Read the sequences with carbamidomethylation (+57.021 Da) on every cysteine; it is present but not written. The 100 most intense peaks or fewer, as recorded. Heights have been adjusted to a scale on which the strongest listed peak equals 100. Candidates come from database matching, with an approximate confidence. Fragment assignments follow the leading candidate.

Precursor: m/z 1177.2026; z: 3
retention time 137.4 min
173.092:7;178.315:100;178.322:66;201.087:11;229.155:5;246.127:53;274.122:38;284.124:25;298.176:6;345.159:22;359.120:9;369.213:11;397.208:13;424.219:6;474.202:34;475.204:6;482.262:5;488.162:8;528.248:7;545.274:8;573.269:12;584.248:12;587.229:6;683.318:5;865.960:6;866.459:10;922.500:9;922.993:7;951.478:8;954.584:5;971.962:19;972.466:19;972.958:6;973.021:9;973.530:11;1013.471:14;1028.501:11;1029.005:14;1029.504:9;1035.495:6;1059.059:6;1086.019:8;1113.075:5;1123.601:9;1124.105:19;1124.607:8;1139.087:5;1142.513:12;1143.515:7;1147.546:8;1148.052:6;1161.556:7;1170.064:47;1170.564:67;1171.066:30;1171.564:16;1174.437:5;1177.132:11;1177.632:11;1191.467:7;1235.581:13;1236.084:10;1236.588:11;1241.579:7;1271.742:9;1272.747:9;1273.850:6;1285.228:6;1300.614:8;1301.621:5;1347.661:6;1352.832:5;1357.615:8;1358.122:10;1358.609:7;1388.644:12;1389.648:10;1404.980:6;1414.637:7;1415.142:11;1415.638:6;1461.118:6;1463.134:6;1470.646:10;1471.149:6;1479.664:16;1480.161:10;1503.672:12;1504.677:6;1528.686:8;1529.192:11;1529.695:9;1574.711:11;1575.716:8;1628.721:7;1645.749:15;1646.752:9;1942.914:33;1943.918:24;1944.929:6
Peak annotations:
424.219: y3 +KNY
584.248: y4 +C
683.318: y5 +V
1013.471: y8 +SKD
1142.513: y9 +E
1241.579: y10 +V
1388.644: y11 +F
1503.672: y12 +D
1574.711: y13 +A
1645.749: y14 +A
1942.914: y17 +PSL
971.962: y17^2
1028.501: y18^2 +L
1086.019: y19^2 +D
1170.064: y21^2 +PA
1235.581: y22^2 +M
1357.615: y24^2 +DE
1414.637: y25^2 +N
1528.686: y27^2 +VE
1628.721: y29^2 +AE
274.122: b2 +CI
345.159: b3 +A
474.202: b4 +E
573.269: b5 +V
1191.467: b10
1161.556: y21-NH3^2
1470.646: y26-NH3^2
1174.437: b10-NH3
246.127: a2
545.274: a5
173.092: internal-AE-CO
201.087: internal-AE
284.124: internal-PAD
298.176: internal-LPS
359.120: internal-END
369.213: internal-PSLA
397.208: internal-PADL
488.162: internal-ENDE
475.204: b4 13C
972.466: y17^2 13C
1029.005: y18^2 13C
1029.504: y18^2 13C2
1143.515: y9 13C
1170.564: y21^2 13C
1171.066: y21^2 13C2
1171.564: y21^2 13C3
1236.084: y22^2 13C
1236.588: y22^2 13C2
1358.122: y24^2 13C
1389.648: y11 13C
1415.142: y25^2 13C
1415.638: y25^2 13C2
1471.149: y26-NH3^2 13C
1504.677: y12 13C
1529.192: y27^2 13C
1529.695: y27^2 13C2
1575.716: y13 13C
1646.752: y14 13C
1943.918: y17 13C
1944.929: y17 13C2
Plausible peptides:
1. CIAEVENDEMPADLPSLAADFVESKDVCKNY 99%
Mods: only the fixed ones
Theoretical neutral mass: 3528.5735 Da
Error: +3.5 ppm
Backbone bonds with an ion: 21 of 30
Protein match: Albumin (ALB, P02768)
Taxon: Homo sapiens
Precursor neutral mass: 3528.586 Da
Cleavage: one end was not made by the enzyme
Order taken from the database: C1-I2, D8-E9, P11-A12, P15-L17, S24-D26, K29-Y31

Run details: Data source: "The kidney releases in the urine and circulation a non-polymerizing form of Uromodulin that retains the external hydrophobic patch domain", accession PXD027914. The biological source of the sample is Homo sapiens. Conditions of this sample: method: Orbitrap Fusion Lumos, chymotrypsin digest, EThcD. For digestion, chymotrypsin was used. Fragmented by HCD.